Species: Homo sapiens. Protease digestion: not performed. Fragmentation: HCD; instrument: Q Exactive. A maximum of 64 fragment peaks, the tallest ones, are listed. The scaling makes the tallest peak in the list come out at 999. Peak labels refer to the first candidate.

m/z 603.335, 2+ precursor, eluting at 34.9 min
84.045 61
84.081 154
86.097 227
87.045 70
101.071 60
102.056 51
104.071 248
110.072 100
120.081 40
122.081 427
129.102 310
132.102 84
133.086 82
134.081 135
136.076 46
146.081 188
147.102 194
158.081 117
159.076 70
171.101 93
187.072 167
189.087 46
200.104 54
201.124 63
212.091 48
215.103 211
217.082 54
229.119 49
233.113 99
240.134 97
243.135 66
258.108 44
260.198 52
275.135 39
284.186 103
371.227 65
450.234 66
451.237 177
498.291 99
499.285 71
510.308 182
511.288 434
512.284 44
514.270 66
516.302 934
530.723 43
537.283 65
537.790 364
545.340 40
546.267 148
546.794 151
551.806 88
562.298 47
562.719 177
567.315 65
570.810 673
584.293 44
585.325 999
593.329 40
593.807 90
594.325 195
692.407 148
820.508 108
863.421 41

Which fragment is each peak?
y1 +L = 132.10, y2 +K = 260.20, y4 +RE = 545.34, y5 +F = 692.41, y6 +K = 820.51, y8++ +AQ = 510.31, b2 +GE = 187.07, b3 +A = 258.11, b5 +QK = 514.27, b9++ = 537.79, y3-H2O = 371.23, a2 = 159.08, precursor-H2O++ = 594.33, imm E-H2O = 84.05, imm K-NH3 = 84.08, imm L/I = 86.10, imm Q = 101.07, imm E = 102.06, imm F = 120.08

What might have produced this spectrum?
{"GEAQKFREKL": 0.99}

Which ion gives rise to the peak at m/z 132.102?
It is y1 at m/z 132.102: the last residue (L), charge 1+.

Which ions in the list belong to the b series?
b2, b3, b5 and b9.